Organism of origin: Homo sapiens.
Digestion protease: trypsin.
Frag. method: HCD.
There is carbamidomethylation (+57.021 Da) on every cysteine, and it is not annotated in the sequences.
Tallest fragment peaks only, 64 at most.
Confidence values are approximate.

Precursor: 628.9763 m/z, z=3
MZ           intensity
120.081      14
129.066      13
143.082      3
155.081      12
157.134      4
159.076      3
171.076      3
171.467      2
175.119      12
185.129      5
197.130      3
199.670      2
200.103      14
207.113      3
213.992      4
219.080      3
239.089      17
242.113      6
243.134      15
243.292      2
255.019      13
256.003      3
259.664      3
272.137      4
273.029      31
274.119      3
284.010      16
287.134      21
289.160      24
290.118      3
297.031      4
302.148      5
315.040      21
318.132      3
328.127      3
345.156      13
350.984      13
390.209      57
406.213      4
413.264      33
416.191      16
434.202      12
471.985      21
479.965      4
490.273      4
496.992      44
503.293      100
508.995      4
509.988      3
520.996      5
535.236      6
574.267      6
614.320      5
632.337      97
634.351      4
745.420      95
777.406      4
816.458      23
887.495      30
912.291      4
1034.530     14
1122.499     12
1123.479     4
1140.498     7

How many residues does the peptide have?
The peptide has 19 residues.

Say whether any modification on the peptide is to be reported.
Yes. To report: oxidation on M11.

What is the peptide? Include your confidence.
1) GAASFGTSTAM(+15.99)AALELTNR (confidence 99%)

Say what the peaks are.
m/z 175.12: y(1)
m/z 289.16: y(2)
m/z 390.21: y(3)
m/z 503.29: y(4)
m/z 632.34: y(5)
m/z 745.42: y(6)
m/z 816.46: y(7)
m/z 887.50: y(8)
m/z 1034.53: y(9)
m/z 129.07: b(2)
m/z 200.10: b(3)
m/z 287.13: b(4)
m/z 434.20: b(5)
m/z 1140.50: b(13)
m/z 272.14: y(2)-NH3
m/z 614.32: y(5)-H2O
m/z 416.19: b(5)-H2O
m/z 574.27: b(7)-H2O
m/z 143.08: int AA
m/z 157.13: int AL-CO
m/z 159.08: int AS
m/z 185.13: int AL
m/z 219.08: int AM(+15.99)
m/z 243.13: int LE
m/z 290.12: int AM(+15.99)A
m/z 120.08: imm. F

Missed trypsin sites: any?
None present.

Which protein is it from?
Autophagy-related protein 2 homolog B (ATG2B, Q96BY7), residues 1928 to 1946.

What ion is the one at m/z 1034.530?
It is y(9) at m/z 1034.530: the last 9 residues (MAALELTNR), charge 1+.

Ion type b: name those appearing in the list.
b2, b3, b4, b5 and b13.